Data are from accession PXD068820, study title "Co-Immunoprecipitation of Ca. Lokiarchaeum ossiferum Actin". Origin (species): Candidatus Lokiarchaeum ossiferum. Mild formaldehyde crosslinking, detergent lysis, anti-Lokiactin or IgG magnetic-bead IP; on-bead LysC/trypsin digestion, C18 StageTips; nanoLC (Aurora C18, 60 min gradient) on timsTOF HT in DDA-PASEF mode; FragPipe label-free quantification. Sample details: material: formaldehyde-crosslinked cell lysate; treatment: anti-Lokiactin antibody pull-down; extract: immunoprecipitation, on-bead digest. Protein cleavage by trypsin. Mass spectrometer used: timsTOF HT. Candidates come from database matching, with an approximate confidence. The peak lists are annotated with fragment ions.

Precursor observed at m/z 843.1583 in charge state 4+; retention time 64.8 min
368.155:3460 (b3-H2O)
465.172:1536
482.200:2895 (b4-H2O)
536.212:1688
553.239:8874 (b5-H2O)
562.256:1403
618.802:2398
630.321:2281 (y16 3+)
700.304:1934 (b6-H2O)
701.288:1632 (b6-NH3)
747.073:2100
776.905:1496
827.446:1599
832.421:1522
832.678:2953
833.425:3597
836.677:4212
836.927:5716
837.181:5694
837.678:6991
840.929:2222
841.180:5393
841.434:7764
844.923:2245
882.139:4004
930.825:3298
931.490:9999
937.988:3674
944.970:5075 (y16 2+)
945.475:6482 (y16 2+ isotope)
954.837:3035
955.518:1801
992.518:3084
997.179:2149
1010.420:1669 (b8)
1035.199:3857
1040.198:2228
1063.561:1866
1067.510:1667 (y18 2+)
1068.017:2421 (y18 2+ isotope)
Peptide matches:
#1 EQQNAFYEILNMPN[+0.9840]LNEEQRN[+0.9840]GFIQSLK	very weak, 15%
#2 EQQNAFYEILNMPNLNEEQRN[+0.9840]GFIQ[+0.9840]SLK	very weak, 10%
#3 EQQNAFYEILNMPNLNEEQ[+0.9840]RN[+0.9840]GFIQSLK	very weak, 10%
#4 EQQNAFYEILNMPNLN[+0.9840]EEQRN[+0.9840]GFIQSLK	very weak, 10%
These differ only in where the modification sits.
Observed mass: 3368.604 Da